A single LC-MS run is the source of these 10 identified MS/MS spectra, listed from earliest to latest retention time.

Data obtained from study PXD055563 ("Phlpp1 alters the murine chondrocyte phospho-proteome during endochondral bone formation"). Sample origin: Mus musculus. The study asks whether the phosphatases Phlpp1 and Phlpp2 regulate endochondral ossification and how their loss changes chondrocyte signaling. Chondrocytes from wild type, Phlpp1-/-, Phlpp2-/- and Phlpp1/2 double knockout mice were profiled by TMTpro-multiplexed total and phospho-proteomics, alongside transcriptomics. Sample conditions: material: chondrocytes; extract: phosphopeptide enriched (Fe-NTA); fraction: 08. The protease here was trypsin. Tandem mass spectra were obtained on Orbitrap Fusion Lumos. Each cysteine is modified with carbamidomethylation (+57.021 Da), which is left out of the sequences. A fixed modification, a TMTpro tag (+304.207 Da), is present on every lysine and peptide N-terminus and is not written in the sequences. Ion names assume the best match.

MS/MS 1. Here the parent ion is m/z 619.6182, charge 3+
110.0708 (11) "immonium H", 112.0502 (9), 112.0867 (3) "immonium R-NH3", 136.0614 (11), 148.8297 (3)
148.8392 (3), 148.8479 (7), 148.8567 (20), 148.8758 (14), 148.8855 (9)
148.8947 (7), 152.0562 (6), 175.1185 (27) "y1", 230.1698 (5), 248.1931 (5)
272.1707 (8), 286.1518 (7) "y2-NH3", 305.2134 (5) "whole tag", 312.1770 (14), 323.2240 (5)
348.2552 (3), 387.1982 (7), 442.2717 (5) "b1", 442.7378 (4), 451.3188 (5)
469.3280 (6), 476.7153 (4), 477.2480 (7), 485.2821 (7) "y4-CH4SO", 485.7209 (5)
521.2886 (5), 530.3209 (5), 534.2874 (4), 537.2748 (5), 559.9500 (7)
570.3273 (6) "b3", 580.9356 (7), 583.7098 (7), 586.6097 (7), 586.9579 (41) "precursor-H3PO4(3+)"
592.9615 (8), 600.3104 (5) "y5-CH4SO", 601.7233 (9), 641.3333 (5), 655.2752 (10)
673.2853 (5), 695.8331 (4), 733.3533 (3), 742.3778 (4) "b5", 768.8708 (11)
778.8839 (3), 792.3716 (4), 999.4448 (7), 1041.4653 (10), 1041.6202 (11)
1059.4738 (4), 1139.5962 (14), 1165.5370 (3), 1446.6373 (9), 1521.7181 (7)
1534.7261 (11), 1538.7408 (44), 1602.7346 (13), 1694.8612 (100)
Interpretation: HAGGDS[Phospho]QRDVM[Oxidation]QR, fairly confident
Measured neutral mass: 1855.833 Da

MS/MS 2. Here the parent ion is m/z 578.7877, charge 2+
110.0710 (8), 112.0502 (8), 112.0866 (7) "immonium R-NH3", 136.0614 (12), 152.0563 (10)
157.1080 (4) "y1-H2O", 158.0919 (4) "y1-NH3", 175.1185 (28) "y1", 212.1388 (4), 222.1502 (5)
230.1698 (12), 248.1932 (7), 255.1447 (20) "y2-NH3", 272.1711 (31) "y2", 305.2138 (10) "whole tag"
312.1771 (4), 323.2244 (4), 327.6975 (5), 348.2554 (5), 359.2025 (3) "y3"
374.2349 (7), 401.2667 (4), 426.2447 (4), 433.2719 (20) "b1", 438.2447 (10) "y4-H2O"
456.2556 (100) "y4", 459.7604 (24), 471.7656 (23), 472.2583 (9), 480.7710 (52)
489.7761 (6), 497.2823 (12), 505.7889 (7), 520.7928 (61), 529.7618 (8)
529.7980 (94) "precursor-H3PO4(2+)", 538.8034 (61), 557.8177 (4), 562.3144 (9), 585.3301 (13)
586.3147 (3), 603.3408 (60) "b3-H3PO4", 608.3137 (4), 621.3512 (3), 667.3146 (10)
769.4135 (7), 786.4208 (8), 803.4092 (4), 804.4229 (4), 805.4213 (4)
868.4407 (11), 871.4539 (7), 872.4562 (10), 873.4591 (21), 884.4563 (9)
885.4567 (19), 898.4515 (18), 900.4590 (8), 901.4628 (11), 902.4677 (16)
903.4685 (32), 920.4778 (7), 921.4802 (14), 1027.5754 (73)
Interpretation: QST[Phospho]PSPR, fairly confident; else QS[Phospho]TPSPR, doubtful
Too few site-determining ions to place the modification firmly.
Measured neutral mass: 1155.561 Da

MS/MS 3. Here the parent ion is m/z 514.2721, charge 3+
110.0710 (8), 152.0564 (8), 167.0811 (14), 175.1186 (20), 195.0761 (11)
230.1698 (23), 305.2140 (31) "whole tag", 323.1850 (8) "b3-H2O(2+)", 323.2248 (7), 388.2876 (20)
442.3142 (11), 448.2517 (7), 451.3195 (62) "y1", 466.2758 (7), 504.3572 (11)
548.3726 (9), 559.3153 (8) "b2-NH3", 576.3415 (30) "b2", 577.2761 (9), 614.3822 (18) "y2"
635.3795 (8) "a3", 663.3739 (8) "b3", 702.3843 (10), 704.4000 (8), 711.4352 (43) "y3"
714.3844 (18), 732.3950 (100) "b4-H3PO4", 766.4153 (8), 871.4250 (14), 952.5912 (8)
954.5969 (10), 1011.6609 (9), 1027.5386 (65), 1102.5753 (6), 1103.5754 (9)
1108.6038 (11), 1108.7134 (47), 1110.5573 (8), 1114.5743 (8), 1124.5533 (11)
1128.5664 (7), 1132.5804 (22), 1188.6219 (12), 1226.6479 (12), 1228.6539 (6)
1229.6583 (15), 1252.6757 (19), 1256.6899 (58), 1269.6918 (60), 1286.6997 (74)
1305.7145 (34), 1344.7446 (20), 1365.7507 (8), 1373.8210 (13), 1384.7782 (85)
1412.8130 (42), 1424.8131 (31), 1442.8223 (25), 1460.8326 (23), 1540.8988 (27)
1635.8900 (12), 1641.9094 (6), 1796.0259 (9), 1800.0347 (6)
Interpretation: RDSS[Phospho]PYK, fairly confident; else RDS[Phospho]SPYK, doubtful
Too few site-determining ions to place the modification firmly.
Measured neutral mass: 1539.794 Da

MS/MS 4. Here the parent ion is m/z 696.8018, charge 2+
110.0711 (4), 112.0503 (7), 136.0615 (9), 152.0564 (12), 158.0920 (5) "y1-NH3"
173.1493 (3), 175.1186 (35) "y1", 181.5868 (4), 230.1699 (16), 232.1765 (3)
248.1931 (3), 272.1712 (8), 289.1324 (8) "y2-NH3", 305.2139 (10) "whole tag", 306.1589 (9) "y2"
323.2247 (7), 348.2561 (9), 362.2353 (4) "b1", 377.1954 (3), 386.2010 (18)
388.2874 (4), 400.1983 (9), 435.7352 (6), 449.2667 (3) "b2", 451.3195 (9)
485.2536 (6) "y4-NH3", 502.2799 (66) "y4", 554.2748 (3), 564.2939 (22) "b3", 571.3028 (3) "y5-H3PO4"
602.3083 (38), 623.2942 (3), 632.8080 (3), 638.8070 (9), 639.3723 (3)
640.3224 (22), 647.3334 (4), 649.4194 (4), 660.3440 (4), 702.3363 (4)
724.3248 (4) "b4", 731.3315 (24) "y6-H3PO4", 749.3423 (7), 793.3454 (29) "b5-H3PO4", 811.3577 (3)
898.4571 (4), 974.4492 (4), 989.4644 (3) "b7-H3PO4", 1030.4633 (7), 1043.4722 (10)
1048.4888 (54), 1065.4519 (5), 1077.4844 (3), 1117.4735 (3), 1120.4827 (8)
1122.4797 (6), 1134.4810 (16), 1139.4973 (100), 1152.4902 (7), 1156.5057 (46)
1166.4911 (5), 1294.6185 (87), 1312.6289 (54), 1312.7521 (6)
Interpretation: GSDCS[Phospho]PVMR, confident
Measured neutral mass: 1391.589 Da

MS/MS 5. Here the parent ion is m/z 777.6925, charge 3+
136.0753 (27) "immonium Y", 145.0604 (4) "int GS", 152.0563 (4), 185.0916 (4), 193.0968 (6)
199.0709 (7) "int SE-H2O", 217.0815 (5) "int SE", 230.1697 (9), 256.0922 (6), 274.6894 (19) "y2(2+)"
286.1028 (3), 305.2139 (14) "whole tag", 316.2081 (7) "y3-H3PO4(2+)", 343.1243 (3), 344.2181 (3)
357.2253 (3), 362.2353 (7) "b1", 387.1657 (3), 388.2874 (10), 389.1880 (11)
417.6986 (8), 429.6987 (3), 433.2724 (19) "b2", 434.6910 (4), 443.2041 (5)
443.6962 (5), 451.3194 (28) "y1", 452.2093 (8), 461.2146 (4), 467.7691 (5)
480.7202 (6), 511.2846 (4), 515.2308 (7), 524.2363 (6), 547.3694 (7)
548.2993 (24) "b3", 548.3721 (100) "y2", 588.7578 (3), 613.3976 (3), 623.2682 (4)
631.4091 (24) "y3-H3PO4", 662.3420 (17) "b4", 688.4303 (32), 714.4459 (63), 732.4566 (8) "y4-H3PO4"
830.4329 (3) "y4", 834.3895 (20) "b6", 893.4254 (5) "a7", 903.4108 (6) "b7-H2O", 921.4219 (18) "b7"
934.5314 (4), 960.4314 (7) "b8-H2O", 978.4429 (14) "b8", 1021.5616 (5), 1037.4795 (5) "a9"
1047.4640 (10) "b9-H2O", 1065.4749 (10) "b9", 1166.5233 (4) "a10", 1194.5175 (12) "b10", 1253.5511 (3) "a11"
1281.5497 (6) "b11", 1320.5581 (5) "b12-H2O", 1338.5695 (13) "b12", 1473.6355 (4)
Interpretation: GADNDGSGSESGYTT[Phospho]PK, confident
Measured neutral mass: 2330.056 Da

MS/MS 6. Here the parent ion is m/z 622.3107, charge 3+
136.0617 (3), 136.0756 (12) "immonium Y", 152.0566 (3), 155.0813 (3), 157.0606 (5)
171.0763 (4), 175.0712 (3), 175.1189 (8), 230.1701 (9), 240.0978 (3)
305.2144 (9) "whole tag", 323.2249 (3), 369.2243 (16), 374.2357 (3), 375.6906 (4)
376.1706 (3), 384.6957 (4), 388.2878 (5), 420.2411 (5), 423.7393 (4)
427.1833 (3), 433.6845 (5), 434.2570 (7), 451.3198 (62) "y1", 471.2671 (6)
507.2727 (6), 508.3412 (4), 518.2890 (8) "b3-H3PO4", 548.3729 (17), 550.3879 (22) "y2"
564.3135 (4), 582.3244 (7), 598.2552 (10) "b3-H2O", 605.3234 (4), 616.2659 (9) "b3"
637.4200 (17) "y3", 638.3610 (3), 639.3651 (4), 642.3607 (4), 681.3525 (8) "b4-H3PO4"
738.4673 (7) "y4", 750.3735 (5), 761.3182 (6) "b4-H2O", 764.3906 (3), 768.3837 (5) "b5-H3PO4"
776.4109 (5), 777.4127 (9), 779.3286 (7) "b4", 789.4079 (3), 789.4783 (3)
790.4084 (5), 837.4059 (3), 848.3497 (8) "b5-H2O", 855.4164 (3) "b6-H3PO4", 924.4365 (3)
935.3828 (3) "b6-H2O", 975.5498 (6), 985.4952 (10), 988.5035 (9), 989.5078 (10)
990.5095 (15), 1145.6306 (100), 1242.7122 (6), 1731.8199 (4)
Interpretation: S[Phospho]GSYSSSSTSVK, confident
Measured neutral mass: 1863.910 Da

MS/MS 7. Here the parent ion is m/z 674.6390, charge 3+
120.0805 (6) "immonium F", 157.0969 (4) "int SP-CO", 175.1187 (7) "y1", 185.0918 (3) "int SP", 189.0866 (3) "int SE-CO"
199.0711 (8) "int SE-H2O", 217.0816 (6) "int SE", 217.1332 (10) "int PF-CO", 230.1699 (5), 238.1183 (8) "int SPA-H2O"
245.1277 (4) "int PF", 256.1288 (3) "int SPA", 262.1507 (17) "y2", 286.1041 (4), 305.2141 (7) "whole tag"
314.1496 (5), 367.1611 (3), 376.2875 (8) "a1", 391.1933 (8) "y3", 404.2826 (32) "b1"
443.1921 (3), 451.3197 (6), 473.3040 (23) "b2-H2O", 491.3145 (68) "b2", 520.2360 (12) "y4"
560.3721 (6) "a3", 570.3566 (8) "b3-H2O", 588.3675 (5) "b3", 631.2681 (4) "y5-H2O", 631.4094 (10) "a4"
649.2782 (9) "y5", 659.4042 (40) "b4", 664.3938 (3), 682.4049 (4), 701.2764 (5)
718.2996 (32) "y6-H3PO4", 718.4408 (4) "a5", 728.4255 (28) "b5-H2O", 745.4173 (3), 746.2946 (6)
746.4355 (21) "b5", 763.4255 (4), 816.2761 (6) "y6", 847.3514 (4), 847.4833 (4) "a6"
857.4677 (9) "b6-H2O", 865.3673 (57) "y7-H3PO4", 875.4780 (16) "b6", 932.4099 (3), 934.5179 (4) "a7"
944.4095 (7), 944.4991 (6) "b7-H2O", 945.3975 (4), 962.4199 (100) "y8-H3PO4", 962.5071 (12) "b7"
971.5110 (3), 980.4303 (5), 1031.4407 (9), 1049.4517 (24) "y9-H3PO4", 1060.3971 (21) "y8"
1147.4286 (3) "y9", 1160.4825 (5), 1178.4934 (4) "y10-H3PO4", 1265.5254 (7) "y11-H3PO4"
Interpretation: VSPASESPFS[Phospho]EEESR, confident
Measured neutral mass: 2020.895 Da

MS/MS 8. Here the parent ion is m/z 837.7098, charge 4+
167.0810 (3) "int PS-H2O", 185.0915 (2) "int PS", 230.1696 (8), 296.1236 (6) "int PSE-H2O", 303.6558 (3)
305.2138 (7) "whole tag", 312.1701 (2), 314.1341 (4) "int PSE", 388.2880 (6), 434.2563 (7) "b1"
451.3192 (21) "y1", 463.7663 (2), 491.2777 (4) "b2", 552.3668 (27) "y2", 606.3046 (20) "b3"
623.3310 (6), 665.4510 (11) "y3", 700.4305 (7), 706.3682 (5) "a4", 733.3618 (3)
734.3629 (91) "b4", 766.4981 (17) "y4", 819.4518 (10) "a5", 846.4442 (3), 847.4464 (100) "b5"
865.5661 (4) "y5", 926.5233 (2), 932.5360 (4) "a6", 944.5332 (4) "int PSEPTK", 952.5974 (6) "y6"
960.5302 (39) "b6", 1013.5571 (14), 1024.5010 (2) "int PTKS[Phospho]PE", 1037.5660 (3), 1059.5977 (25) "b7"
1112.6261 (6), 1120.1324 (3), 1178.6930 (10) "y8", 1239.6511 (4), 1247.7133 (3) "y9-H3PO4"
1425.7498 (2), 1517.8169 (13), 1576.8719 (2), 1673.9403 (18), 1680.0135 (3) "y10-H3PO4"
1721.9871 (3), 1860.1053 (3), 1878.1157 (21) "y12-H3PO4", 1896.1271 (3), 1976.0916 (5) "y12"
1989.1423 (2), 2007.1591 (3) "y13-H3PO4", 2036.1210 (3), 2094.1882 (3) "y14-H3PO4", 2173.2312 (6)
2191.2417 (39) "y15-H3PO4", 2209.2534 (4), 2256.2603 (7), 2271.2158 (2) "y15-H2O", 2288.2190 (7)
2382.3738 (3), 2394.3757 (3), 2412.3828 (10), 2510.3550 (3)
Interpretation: EGDQLIVPSEPTKS[Phospho]PESVTLTK, fairly confident
Measured neutral mass: 3346.810 Da

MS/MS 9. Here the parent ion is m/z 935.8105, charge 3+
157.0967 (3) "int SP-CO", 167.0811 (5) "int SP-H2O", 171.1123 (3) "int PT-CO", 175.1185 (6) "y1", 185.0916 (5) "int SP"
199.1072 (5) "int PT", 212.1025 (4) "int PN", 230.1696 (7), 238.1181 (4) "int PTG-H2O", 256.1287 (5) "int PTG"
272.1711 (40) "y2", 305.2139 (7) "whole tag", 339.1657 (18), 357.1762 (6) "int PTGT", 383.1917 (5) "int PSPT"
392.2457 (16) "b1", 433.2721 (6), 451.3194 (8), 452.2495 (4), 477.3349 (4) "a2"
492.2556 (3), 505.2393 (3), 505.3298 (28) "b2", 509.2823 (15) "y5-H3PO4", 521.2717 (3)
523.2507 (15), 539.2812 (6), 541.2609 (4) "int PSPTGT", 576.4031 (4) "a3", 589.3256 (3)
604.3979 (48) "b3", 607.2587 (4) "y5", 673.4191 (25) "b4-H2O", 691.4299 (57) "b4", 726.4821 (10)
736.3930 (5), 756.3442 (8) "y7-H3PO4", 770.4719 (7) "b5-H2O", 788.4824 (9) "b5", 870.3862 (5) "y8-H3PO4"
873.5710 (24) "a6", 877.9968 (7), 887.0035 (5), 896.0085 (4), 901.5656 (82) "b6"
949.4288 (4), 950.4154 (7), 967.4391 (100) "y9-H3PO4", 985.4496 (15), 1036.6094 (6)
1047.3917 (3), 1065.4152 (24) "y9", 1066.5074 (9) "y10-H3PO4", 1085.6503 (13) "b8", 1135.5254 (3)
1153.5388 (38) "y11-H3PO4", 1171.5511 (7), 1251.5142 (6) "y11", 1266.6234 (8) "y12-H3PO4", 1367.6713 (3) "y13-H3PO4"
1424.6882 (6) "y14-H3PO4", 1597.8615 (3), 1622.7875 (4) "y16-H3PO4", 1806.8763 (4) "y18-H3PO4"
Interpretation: SLVSPIPSPTGTISVPNSCPAS[Phospho]PR, confident
Measured neutral mass: 2804.410 Da

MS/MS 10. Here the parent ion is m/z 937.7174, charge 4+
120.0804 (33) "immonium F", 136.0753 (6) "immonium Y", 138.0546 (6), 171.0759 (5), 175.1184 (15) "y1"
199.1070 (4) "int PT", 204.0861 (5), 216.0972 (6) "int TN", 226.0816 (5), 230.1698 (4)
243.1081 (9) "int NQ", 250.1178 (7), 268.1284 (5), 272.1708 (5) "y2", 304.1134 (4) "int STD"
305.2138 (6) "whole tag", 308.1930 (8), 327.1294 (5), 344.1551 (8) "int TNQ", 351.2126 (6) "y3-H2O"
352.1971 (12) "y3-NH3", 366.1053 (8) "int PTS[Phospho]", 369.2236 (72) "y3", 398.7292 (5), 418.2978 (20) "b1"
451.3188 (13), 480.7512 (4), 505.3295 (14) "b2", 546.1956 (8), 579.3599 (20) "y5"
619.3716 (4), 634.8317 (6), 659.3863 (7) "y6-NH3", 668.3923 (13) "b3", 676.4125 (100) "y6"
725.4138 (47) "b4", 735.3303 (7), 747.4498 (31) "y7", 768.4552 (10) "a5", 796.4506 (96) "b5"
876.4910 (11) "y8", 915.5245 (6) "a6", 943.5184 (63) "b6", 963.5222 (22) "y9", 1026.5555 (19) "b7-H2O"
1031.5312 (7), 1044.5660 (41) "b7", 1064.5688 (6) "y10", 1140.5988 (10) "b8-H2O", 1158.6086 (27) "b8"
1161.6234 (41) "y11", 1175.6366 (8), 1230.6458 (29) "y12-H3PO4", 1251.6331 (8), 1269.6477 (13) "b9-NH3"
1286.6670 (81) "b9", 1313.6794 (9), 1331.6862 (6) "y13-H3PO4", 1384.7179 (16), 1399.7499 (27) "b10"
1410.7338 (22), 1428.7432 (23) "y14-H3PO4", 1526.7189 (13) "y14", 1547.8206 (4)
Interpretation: LSYGAFTNQIFASTSTDLPTS[Phospho]PTSEAPPLPPR, confident
Measured neutral mass: 3746.840 Da